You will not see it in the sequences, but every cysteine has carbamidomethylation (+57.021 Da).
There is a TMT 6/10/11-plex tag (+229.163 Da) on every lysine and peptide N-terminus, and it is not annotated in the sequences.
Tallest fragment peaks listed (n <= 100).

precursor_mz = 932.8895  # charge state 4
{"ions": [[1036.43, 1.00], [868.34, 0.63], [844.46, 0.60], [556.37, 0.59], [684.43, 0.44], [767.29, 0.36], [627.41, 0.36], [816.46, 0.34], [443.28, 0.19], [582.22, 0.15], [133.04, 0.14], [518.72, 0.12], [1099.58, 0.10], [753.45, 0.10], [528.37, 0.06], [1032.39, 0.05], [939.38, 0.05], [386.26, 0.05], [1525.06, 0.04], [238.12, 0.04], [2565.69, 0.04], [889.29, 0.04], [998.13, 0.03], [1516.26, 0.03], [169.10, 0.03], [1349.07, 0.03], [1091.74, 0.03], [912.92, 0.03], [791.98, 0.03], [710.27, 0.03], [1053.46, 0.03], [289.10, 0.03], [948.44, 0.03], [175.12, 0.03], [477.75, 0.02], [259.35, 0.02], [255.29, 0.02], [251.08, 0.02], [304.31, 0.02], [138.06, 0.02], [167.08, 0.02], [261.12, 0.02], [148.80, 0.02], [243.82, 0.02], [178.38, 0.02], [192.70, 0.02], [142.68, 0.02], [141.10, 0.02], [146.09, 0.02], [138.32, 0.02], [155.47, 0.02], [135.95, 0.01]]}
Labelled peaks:
m/z 133.04: immonium C(cam)
m/z 141.10: internal-PA-CO
m/z 169.10: internal-PA
m/z 175.12: y1
m/z 289.10: internal-CQ
m/z 386.26: b2
m/z 443.28: b3
m/z 518.72: y9(2+)
m/z 528.37: a4
m/z 556.37: b4
m/z 582.22: y4
m/z 627.41: b5
m/z 684.43: b6
m/z 710.27: y5
m/z 767.29: y6
m/z 816.46: a7
m/z 844.46: b7
m/z 868.34: y7
m/z 939.38: y8
m/z 948.44: b16(2+)
m/z 1036.43: y9
m/z 1099.58: b10
First choice: GVGLAGCPSACQCNPHGSYGGTCDPATGQCSCR (good, 90%)
Molecular formula: C143[13C]4H231N48[15N]O53S6 | Theoretical neutral mass: 3727.5316 Da | Precursor error: -0.7 ppm | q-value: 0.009 | Order not fixed by the main ion series: G1-V2, P8-A10, C11-H16, G17-D24, C30-C32

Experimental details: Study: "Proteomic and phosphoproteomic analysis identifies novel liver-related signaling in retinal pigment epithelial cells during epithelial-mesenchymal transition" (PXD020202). Sample: Homo sapiens. The sample: strain: hiPSC-derived retinal pigment epithelium (from IMR-90 fibroblast iPSCs); material: cells. The protein sample was treated with trypsin for digestion. The measurements were made on Q Exactive. Fragment m/z values are singly charged equivalents where a charge could be assigned, and as recorded otherwise.